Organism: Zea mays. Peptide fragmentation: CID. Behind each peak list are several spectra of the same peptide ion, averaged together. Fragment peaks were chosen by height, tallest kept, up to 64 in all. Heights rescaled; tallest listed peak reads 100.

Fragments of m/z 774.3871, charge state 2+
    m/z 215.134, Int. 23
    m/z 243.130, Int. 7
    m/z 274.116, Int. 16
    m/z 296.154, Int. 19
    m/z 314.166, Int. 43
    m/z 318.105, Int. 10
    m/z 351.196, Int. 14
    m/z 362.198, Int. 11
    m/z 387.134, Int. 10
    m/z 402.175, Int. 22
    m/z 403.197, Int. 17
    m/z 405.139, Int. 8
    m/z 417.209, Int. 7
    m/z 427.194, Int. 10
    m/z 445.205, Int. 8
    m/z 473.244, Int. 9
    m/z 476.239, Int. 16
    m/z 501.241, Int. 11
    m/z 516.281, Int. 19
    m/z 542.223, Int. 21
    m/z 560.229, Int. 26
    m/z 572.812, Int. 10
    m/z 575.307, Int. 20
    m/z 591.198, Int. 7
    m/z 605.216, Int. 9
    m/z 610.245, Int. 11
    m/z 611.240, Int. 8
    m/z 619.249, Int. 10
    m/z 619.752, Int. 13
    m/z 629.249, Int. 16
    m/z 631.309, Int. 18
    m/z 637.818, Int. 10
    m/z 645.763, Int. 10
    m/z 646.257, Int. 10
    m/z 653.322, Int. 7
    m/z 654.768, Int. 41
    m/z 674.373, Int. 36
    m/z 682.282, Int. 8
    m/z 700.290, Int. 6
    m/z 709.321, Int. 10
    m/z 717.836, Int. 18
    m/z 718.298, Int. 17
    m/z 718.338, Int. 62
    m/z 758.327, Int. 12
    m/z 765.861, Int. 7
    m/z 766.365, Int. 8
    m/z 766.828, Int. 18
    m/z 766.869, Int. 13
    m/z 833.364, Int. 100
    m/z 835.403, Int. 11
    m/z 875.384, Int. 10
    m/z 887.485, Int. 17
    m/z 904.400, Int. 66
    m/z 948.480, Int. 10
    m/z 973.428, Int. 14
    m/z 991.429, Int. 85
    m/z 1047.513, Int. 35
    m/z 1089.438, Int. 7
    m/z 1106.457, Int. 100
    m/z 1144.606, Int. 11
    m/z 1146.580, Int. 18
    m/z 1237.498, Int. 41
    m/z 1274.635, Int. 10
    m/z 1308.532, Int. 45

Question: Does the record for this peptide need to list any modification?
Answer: Yes, it carries carbamidomethylation on C2 and carbamidomethylation on C5.

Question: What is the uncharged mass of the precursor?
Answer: In daltons, 1546.760, from (m/z − 1.00728) × 2.

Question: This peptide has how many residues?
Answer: Residue count: 13.

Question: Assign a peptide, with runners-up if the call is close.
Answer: {"IC[Carbamidomethyl]QVC[Carbamidomethyl]NVVVNSQK": "99%"}

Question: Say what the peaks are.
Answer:
y(3)+: 362.198
y(4)+: 476.239
y(5)+: 575.307
y(6)+: 674.373
y(8)+: 887.485
y(9)+: 1047.513
y(10)+: 1146.580
y(11)+: 1274.635
y(11)++: 637.818
y(12)++: 717.836
b(2)+: 274.116
b(3)+: 402.175
b(4)+: 501.241
y(12)-NH3++: 709.321
a(4)+: 473.244
p-NH3++: 765.861
p-NH3++ 13C: 766.365
p-NH3++ 13C2: 766.869

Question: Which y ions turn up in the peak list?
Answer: y3, y4, y5, y6, y8, y9, y10, y11 and y12.

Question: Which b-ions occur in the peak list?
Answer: b2, b3 and b4.

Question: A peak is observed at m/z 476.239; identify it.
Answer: m/z: 476.239 | Ion: y(4)+ | Description: the last 4 residues (NSQK), charge 1+